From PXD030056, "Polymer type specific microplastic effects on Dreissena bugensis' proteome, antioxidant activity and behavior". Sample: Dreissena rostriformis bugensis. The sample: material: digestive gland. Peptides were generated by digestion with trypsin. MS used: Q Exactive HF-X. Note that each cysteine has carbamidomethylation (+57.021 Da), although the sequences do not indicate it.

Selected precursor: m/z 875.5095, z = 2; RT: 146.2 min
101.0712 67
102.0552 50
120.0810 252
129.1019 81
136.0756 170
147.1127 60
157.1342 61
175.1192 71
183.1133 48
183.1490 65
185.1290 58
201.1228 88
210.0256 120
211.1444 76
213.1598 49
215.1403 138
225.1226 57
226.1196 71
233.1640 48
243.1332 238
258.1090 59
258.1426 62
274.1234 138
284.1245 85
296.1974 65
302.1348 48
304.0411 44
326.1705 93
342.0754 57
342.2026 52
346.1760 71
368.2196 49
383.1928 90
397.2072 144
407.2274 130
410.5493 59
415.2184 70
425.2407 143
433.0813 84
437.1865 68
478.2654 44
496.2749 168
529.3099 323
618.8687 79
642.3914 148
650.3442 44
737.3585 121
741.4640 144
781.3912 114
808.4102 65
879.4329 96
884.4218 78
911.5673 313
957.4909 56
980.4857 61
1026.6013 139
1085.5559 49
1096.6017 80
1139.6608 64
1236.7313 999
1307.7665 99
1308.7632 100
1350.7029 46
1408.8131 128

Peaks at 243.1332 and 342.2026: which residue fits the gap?
The distance between the peaks is 99.0694, which fits the residue mass of valine (V), 99.0684.

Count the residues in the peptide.
Residue count: 17.

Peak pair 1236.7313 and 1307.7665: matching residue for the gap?
The observed gap, 71.0352, agrees with the residue mass of alanine (A), 71.0371.

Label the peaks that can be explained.
175.1192 y1, 529.3099 y5, 642.3914 y6, 741.4640 y7, 911.5673 y9, 1026.6013 y10, 1236.7313 y12, 618.8687 y12 2+, 1307.7665 y13, 1408.8131 y14, 243.1332 b2, 342.2026 b3, 225.1226 b2-H2O, 425.2407 b4-H2O, 496.2749 b5-H2O, 102.0552 a1, 215.1403 a2, 183.1133 int. VT-H2O, 183.1490 int. PL-CO, 201.1228 int. VT, 211.1444 int. PL, 213.1598 int. LV, 258.1426 int. GVT, 326.1705 int. PLD, 383.1928 int. PLDG, 397.2072 int. APLD, 1308.7632 y13 M+1

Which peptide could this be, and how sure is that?
ELVTAPLDGLVLPGVTR
Confidence: 99%
Alternatives: none close

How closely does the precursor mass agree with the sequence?
The expected m/z is 875.5091, making the error +0.5 ppm.

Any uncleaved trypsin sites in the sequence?
None present.